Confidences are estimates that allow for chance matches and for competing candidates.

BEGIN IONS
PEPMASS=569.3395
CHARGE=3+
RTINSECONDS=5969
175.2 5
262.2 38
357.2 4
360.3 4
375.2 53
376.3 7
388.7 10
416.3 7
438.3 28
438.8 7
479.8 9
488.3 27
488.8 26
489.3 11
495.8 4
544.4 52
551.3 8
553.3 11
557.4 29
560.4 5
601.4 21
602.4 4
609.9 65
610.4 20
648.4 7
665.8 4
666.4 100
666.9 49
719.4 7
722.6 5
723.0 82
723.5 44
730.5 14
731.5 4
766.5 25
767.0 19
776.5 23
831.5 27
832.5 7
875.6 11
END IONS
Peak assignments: 175.2 [y1 +R], 262.2 [y2 +S], 375.2 [y3 +L], 488.3 [y4 +L], 601.4 [y5 +L], 730.5 [y6 +E], 831.5 [y7 +T], 416.3 [y7^2], 648.4 [b3 +[TMTpro]-TEL], 719.4 [b4 +A], 360.3 [b4^2], 776.5 [b5 +G], 388.7 [b5^2], 875.6 [b6 +V], 438.3 [b6^2], 488.8 [b7^2 +T], 553.3 [b8^2 +E], 609.9 [b9^2 +L], 666.4 [b10^2 +L], 723.0 [b11^2 +L], 766.5 [b12^2 +S], 479.8 [b7-H2O^2], 544.4 [b8-H2O^2], 376.3 [y3 iso1], 602.4 [y5 iso1], 731.5 [y6 iso1], 832.5 [y7 iso1]
ID: [TMTpro]-TELAGVTELLLSR 99%
Elemental formula: C69[13C]7H133N17[15N]2O24
Mass error: +1.2 ppm
Matched intensity: 76%
Backbone bonds with an ion: 10 of 12

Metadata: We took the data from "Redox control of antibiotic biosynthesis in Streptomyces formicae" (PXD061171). Taxonomy: Streptomyces formicae. Recorded for this sample: material: whole-cell biomass; medium: SFM agar; time: 5 days growth. Protease for the digest: trypsin. MS2 spectra: CID, acquired on Orbitrap Eclipse. MS2 resolution: low (0.5 m/z tolerance).